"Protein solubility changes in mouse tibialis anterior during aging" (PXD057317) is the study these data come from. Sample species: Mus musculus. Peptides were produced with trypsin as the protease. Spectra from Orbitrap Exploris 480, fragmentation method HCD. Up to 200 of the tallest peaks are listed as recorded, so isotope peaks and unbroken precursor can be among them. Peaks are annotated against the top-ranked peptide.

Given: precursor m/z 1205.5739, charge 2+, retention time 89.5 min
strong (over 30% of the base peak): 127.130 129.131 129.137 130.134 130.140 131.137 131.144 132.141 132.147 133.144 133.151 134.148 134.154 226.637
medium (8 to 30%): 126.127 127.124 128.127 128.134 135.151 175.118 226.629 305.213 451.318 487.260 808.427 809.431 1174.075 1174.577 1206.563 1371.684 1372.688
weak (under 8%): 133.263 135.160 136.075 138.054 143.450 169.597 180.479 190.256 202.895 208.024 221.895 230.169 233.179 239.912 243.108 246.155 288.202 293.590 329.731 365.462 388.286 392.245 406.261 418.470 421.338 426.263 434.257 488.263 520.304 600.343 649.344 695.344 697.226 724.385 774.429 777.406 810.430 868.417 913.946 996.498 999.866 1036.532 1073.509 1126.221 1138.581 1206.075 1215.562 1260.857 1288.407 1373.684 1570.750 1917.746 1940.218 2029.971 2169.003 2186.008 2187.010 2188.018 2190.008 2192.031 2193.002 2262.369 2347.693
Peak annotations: tag reporter (126.127) | tag reporter (127.124) | tag reporter (127.130) | tag reporter (128.127) | tag reporter (128.134) | tag reporter (129.131) | tag reporter (129.137) | tag reporter (130.134) | tag reporter (130.140) | tag reporter (131.137) | tag reporter (131.144) | tag reporter (132.141) | tag reporter (132.147) | tag reporter (133.144) | tag reporter (133.151) | tag reporter (134.148) | tag reporter (134.154) | tag reporter (135.151) | tag reporter (135.160) | Imm-Y (136.075) | y1 (175.118) | y2 (246.155) | intact tag (305.213) | b1 (392.245) | b2 (520.304) | b3 (649.344) | y6 (695.344) | b4 (777.406) | y7 (808.427) | y7 M+1 (809.431) | y7 M+2 (810.430) | y9 (1036.532) | y12 (1371.684) | y12 M+1 (1372.688) | y12 M+2 (1373.684)
Putative peptide: [TMTpro]-SQEQM[Oxidation]DSFTLDINTAYAR
Match confidence: secure, 99%
PTMs: a TMTpro tag on the N-terminus and oxidation on M5; Calculated mass: 2409.1443 Da; Explained intensity: 67%; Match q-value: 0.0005; Source protein: MICOS complex subunit Mic60 (Immt, Q8CAQ8); Residues: 527-544; Taxon: Mus musculus; Residues whose order the peaks leave open: M5-D6, S7-T9, L10-D11, N13-Y16